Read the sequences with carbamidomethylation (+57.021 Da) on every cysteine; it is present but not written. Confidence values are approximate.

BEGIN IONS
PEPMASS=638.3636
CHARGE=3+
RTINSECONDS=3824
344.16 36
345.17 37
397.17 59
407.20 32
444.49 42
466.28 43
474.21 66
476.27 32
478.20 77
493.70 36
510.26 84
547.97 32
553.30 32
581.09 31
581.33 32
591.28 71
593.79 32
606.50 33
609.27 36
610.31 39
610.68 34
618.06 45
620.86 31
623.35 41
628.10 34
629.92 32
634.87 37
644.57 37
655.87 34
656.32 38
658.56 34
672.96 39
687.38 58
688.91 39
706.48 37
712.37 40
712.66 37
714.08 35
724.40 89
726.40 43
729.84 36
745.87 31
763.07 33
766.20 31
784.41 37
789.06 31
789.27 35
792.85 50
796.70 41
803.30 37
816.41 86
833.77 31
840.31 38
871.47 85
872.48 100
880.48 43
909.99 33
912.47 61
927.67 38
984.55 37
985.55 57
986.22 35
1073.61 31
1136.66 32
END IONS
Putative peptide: TYVNLPGAILFTIIYSK, almost certain
Mods: none; Molecular formula: C93H145N19O24; Theoretical neutral mass: 1912.0710 Da; Precursor mass error: -1.1 ppm; Intensity explained: 23%; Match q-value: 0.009
Peak labels:
m/z 724.40: y6
m/z 816.41: b8
m/z 871.47: y7
m/z 510.26: y4
m/z 478.20: b4
m/z 591.28: b5
m/z 397.17: y3
m/z 623.35: y5
m/z 984.55: y8

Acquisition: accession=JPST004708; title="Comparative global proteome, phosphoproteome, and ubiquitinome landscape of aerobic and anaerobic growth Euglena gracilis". Species of origin: Euglena gracilis. Conditions of this sample: strain: NIES-48; material: cells; treatment: aerobic; medium: nitrogen-free modified Cramer-Myers medium pH 3.5; extract: K-epsilon-GG ubiquitin remnant peptide enrichment; method: timsTOF HT, 60 min gradient, DDA. Proteins were cut into peptides with trypsin. Fragment tolerance: 0.5 m/z.